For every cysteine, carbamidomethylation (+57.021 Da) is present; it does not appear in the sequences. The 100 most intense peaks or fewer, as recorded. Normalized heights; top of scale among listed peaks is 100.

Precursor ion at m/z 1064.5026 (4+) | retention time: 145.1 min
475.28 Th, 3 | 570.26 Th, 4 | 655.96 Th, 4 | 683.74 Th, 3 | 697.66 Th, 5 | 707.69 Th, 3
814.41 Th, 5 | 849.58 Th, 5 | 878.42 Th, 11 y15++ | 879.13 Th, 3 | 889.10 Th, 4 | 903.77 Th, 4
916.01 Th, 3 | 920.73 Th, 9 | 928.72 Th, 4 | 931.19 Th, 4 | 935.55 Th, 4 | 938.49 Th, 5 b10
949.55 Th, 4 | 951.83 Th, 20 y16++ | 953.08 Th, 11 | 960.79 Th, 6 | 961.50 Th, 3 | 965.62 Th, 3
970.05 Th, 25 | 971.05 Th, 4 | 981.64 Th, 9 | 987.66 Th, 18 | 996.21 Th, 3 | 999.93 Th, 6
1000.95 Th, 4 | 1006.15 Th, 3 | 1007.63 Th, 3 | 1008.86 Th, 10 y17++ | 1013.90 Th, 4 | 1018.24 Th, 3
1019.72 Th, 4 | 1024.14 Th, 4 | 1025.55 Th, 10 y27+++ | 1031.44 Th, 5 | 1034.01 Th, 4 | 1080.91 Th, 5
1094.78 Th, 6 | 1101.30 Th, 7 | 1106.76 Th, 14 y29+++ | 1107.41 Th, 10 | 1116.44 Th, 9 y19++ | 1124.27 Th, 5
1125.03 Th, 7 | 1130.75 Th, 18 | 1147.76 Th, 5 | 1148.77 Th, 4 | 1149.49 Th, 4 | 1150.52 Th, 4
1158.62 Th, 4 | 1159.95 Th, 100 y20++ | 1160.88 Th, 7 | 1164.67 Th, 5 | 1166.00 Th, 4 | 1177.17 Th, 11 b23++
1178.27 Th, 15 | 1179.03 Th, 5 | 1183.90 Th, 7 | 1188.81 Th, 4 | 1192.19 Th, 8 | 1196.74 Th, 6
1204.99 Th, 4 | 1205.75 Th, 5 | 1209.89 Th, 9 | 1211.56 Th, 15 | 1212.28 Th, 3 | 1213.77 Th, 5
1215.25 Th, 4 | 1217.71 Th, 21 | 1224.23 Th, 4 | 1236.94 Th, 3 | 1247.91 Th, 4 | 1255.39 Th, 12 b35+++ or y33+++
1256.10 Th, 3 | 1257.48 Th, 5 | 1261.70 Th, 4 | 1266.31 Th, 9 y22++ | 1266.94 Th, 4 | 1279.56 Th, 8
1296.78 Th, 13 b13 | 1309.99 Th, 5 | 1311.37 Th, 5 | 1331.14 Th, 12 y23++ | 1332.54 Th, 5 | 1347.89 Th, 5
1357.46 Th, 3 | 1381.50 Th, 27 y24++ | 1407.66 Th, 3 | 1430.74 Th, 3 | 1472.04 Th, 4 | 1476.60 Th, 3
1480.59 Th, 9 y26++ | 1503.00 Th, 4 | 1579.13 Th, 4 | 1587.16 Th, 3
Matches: {"GGSGAYITCAPFNPTTENVSTNIFPLLEDHTSENKTDEK": "high, 90%"}
Mods: only the fixed ones
Molecular formula: C183H280N48O67S
Monoisotopic mass: 4253.9699 Da
Precursor mass error: +2.7 ppm
Bond coverage: 11 of 38
From protein: Reticulon (RTN4, F1N405)
Location: 465-503
Order not fixed by the main ion series: G1-A10, P11-F12, P14-T15, N18-V19, T21-N22, P25-K39

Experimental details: The material is from Bos taurus. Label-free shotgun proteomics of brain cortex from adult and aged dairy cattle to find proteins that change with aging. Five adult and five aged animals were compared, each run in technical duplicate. Recorded for this sample: material: brain cortex; health: healthy; treatment: aged (16-24 years). Cleaved with trypsin. The peptide ions were fragmented by CID; the mass spectrometer was LTQ Orbitrap. Fragment masses are of low resolution, good to about 0.5 m/z.